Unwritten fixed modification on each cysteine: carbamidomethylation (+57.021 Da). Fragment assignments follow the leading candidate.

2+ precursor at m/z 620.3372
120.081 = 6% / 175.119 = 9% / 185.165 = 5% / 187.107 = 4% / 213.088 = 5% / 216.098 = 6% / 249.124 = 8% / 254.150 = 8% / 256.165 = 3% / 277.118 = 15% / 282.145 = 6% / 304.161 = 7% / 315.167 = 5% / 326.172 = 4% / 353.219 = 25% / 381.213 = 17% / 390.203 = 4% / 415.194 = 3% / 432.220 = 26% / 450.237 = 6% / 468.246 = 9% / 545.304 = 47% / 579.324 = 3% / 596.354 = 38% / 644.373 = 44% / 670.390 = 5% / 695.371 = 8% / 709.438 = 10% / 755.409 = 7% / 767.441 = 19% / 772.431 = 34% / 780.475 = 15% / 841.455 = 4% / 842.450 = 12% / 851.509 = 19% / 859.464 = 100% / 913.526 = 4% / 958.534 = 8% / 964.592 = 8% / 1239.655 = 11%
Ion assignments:
m/z 175.119: y1
m/z 304.161: y2
m/z 432.220: y3
m/z 545.304: y4
m/z 644.373: y5
m/z 772.431: y6
m/z 859.464: y7
m/z 958.534: y8
m/z 282.145: b3
m/z 381.213: b4
m/z 468.246: b5
m/z 695.371: b7
m/z 415.194: y3-NH3
m/z 755.409: y6-NH3
m/z 841.455: y7-H2O
m/z 450.237: b5-H2O
m/z 254.150: a3
m/z 353.219: a4
m/z 187.107: VS internal
m/z 216.098: SQ internal
m/z 315.167: VSQ internal
Proposed peptide: (pyro)-QGIVSQVIQER
Probability correct: 99%
Calculated mass: 1238.6619 Da
Precursor mass error: -1.7 ppm
Cleavages seen: 8 of 10
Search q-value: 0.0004
Protein: Large ribosomal subunit protein uL24m (LOC113503156, A0A7E5WJ76)
Location: 106-116
Precursor neutral mass: 1238.660 Da
Residues the ladder does not order: Q1-I3

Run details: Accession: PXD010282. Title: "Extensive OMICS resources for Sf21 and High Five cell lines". Species listed for the study: Spodoptera frugiperda and Trichoplusia ni. Sample conditions: strain: High Five; material: cells; extract: tryptic peptides, high pH reversed-phase prefractionated; method: MaxQuant Andromeda peak list, HCD FTMS. Digestion of the proteins employed trypsin. Charge deconvolution was applied to those fragments whose charge was readable.